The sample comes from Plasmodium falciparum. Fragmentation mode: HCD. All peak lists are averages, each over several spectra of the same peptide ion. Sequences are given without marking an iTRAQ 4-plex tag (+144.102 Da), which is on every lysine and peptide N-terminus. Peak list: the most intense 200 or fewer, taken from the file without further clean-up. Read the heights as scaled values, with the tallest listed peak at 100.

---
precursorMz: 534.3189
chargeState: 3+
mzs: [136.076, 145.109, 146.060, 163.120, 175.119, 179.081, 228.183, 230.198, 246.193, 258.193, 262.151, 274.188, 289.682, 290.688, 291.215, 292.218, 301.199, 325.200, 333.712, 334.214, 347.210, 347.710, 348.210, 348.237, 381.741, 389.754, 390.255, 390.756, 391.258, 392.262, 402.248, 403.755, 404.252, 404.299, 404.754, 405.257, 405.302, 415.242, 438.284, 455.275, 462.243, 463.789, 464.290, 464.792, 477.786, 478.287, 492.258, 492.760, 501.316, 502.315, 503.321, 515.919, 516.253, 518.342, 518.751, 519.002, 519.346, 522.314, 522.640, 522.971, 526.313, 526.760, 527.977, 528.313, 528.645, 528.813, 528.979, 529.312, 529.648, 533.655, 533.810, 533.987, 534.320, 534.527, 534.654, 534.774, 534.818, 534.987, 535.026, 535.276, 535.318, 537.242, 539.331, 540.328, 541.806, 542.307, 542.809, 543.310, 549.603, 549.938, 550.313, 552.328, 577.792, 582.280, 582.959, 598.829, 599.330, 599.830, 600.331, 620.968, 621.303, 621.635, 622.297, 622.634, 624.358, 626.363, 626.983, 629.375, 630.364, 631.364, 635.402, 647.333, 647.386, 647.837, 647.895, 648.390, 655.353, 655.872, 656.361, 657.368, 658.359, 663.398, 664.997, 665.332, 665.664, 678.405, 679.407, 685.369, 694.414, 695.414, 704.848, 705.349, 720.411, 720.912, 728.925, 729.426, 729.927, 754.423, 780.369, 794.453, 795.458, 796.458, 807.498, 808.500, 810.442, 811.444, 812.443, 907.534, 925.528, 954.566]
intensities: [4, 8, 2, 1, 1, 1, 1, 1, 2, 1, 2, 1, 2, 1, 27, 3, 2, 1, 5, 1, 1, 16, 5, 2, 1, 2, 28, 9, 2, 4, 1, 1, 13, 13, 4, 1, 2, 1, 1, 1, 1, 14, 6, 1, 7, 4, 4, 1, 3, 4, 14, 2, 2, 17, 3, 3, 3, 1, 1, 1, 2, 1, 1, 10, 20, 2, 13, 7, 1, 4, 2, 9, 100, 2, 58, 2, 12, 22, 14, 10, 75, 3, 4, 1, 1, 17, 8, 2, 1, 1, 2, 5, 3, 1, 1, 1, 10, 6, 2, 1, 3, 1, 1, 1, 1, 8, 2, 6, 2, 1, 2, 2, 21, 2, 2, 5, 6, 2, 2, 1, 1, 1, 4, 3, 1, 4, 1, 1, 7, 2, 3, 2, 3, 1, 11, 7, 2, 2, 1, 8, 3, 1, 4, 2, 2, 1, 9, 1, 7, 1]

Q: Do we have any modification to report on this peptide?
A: No, none.

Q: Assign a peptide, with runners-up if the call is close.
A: YKNLFENLK
How sure: confident, 99%

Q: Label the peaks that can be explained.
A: p³⁺ = 534.320; p³⁺ 13C = 534.654; y1 = 291.215; p³⁺ 13C2 = 534.987; y4 = 647.386; p-NH3³⁺ = 528.645; y3 = 518.342; b6²⁺ = 542.307; b3²⁺ = 347.710; y2 = 404.299; b4²⁺ = 404.252; p-NH3³⁺ 13C = 528.979; p-H2O³⁺ = 528.313; b7²⁺ = 599.330; y5 = 794.453; intact tag = 145.109; b6²⁺ 13C = 542.809; b5²⁺ = 477.786; p-NH3³⁺ 13C2 = 529.312; b3 = 694.414; b7²⁺ 13C = 599.830; y4-H2O = 629.375; y4 13C = 648.390; b3²⁺ 13C = 348.210; b4²⁺ 13C = 404.754; b4 = 807.498; b5²⁺ 13C = 478.287; imm(Y) = 136.076; y3 13C = 519.346; y3-NH3 = 501.316; y5 13C = 795.458; y1 13C = 292.218; y4-NH3 = 630.364; b7²⁺ 13C2 = 600.331; y2 13C = 405.302; b3 13C = 695.414; b8²⁺ = 655.872; b4 13C = 808.500; b6²⁺ 13C2 = 543.310; b4²⁺ 13C2 = 405.257; y6 = 907.534; y1-NH3 = 274.188; p-NH3³⁺ 13C3 = 529.648; b5 = 954.566; y5 13C2 = 796.458; y4-NH3 13C = 631.364

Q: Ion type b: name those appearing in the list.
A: b3, b4, b5, b6, b7 and b8.

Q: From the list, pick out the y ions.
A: y1, y2, y3, y4, y5 and y6.

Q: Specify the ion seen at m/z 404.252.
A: The peak at m/z 404.252 is the ion b4²⁺, which here means the first 4 residues (YKNL), charge 2+.